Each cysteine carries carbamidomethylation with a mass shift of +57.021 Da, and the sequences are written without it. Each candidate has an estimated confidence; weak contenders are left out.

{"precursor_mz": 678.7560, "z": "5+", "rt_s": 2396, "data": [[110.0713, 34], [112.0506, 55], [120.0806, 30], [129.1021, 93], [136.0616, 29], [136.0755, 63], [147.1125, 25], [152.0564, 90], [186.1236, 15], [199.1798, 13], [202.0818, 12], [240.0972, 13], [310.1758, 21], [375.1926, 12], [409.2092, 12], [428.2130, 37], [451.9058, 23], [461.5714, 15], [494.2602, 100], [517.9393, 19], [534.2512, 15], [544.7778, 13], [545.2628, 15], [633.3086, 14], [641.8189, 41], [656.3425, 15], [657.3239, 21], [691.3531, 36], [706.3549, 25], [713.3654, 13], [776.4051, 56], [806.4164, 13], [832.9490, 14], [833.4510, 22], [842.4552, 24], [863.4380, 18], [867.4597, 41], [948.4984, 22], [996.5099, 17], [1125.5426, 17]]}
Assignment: KFEEPRPGFHGVLGINSITGKEEPLYPSYK (near certain, 99%)
Modified residues: none
Theoretical neutral mass: 3388.7456 Da
Error: -0.6 ppm
Explained intensity: 73%
From protein: Anoctamin-10 (ANO10, Q9NW15)
Precursor neutral mass: 3388.744 Da
Ions assigned:
ion	m/z
Imm-H	110.07
Imm-F	120.08
y1-H2O	129.10
Imm-Y	136.08
y1	147.11
internal GK	186.12
internal NS	202.08
y2	310.18
b10^3+	409.21
b11^3+	428.21
y4	494.26
b14^3+	517.94
b4	534.25
b9^2+	544.78
b11-NH3^2+	633.31
b11^2+	641.82
y5	657.32
b12^2+	691.35
y12^2+	706.35
b14^2+	776.41
y14^2+	806.42
b15^2+	832.95
b15^2+ iso1	833.45
y15^2+	863.44
y7	867.46
y17^2+	948.50
y8	996.51
y9	1125.54

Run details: Sampled organism(s): Homo sapiens. Sample details: run type: fraction series; strain: HCCLM3; material: cells; health: hepatocellular carcinoma; method: Q Exactive, data-dependent LC-MS/MS. The peptide ions were fragmented by HCD.